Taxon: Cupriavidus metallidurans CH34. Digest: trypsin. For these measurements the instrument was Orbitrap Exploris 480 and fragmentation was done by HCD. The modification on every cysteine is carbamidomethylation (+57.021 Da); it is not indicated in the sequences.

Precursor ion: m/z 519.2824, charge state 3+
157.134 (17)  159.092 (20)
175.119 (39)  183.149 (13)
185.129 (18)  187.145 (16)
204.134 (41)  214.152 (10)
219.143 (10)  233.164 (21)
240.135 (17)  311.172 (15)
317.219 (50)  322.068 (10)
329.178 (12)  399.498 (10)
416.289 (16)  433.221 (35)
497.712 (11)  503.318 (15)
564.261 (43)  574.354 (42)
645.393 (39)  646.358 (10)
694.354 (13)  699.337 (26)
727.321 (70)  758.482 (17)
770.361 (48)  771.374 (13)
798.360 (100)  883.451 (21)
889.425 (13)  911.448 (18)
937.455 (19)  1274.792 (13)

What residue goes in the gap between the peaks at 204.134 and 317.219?
The observed gap, 113.085, agrees with the residue mass of leucine or isoleucine (L/I), 113.084.

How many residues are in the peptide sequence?
The peptide has 14 residues.

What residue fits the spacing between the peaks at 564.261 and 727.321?
The gap equals 163.060 and corresponds to tyrosine (Y), which has a residue mass of 163.063.

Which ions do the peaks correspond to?
  204.134 y2 +GK
  317.219 y3 +I
  416.289 y4 +V
  503.318 y5 +S
  574.354 y6 +A
  645.393 y7 +A
  758.482 y8 +L
  433.221 b3 +RFE
  564.261 b4 +M
  727.321 b5 +Y
  798.360 b6 +A
  911.448 b7 +L
  883.451 a7
  157.134 internal-AL-CO
  185.129 internal-AL

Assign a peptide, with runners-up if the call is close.
RFEMYALAASVIGK
Probability: 99%

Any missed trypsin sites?
1, namely after R1.

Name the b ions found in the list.
b3, b4, b5, b6 and b7.

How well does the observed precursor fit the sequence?
The computed m/z is 519.2816; the error is therefore +1.6 ppm.